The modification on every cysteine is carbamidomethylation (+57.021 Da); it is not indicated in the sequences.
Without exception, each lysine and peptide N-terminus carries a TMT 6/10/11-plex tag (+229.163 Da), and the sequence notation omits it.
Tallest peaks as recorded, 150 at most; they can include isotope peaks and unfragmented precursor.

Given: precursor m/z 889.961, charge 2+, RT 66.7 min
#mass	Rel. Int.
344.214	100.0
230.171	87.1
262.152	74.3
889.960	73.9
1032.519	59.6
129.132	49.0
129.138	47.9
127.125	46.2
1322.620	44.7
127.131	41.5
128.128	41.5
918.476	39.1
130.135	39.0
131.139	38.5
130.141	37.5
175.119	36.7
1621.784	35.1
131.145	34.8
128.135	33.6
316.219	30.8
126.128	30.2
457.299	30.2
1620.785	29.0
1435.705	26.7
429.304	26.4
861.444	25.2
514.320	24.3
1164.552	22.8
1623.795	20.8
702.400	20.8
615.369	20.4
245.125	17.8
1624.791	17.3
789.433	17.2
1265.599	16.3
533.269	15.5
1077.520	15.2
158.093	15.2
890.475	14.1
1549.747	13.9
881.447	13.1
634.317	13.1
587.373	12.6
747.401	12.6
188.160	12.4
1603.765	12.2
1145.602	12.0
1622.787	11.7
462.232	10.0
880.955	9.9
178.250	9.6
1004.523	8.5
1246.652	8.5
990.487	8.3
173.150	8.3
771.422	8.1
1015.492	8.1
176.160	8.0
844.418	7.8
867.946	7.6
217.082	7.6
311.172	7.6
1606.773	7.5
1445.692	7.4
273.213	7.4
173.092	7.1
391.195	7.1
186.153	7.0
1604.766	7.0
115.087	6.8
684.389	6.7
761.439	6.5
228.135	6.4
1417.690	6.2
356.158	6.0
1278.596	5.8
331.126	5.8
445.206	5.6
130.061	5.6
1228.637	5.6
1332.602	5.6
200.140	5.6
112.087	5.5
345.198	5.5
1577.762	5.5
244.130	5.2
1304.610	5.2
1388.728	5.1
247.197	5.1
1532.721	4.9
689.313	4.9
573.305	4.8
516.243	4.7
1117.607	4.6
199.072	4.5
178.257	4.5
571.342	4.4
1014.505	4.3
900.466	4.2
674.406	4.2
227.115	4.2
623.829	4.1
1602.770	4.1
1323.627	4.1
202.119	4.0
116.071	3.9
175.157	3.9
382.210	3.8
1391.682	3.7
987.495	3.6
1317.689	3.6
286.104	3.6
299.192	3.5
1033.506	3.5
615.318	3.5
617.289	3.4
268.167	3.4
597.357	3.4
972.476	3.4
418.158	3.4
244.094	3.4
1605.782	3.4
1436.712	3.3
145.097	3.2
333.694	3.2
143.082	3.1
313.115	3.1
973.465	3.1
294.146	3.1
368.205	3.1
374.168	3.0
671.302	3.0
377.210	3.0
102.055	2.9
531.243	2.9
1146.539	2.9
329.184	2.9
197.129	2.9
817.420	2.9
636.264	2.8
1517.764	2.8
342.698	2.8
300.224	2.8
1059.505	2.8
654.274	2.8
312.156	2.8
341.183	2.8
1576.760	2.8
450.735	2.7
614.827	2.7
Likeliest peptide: NLGTSSENLTAAESR 0.99
Molecular formula: C69[13C]4H124N21[15N]O29 | Explained intensity: 81% | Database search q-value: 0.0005 | Protein's organism: Desulfitobacterium hafniense | Order not shown by the fragments: none
Identified fragments: 102.055 = E immonium | 112.087 = R-NH3 immonium | 115.087 = AA-CO internal | 126.128 = reporter | 127.125 = reporter | 127.131 = reporter | 128.128 = reporter | 128.135 = reporter | 129.132 = reporter | 129.138 = reporter | 130.135 = reporter | 130.141 = reporter | 131.139 = reporter | 131.145 = reporter | 143.082 = AA internal | 145.097 = TA-CO internal | 158.093 = y1-NH3 | 173.092 = TA internal | 175.119 = y1 | 199.072 = SE-H2O internal | 200.140 = NL-CO internal | 217.082 = SE internal | 228.135 = NL internal | 230.171 = tag ion | 244.094 = EN internal | 244.130 = TAA internal | 245.125 = y2-NH3 | 262.152 = y2 | 311.172 = NLT-H2O internal | 313.115 = SEN-H2O internal | 316.219 = a1 | 329.184 = NLT internal | 331.126 = SEN internal | 344.214 = b1 | 374.168 = y3-NH3 | 391.195 = y3 | 418.158 = SSEN internal | 429.304 = a2 | 445.206 = y4-NH3 | 457.299 = b2 | 462.232 = y4 | 514.320 = b3 | 516.243 = y5-NH3 | 533.269 = y5 | 587.373 = a4 | 597.357 = b4-H2O | 615.369 = b4 | 617.289 = y6-NH3 | 634.317 = y6 | 674.406 = a5 | 684.389 = b5-H2O | 702.400 = b5 | 747.401 = y7 | 761.439 = a6 | 771.422 = b6-H2O | 789.433 = b6 | 844.418 = y8-NH3 | 861.444 = y8 | 880.955 = prec-H2O(2+) | 881.447 = prec-NH3(2+) | 889.960 = prec(2+) | 890.475 = a7 | 900.466 = b7-H2O | 918.476 = b7 | 972.476 = y9-H2O | 973.465 = y9-NH3 | 990.487 = y9 | 1004.523 = a8 | 1014.505 = b8-H2O | 1015.492 = b8-NH3 | 1032.519 = b8 | 1059.505 = y10-H2O | 1077.520 = y10 | 1117.607 = a9 | 1145.602 = b9 | 1146.539 = y11-H2O | 1164.552 = y11 | 1228.637 = b10-H2O | 1246.652 = b10 | 1265.599 = y12 | 1304.610 = y13-H2O | 1317.689 = b11 | 1322.620 = y13 | 1323.627 = y13 iso1 | 1388.728 = b12 | 1417.690 = y14-H2O | 1435.705 = y14 | 1436.712 = y14 iso1 | 1517.764 = b13

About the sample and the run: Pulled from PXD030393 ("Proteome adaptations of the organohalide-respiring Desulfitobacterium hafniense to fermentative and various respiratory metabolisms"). Source organism: Desulfitobacterium hafniense DCB-2. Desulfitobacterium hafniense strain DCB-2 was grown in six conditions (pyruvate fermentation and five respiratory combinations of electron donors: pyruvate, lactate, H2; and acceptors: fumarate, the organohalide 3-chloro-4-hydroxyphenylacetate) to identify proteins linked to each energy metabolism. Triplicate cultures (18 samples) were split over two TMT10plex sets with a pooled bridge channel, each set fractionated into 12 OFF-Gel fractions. Conditions of this sample: strain: DCB-2; material: cells; extract: OFF-Gel peptide fraction; fraction: 01. Digestion of the proteins employed trypsin. Spectra from Orbitrap Fusion Lumos, fragmentation method HCD.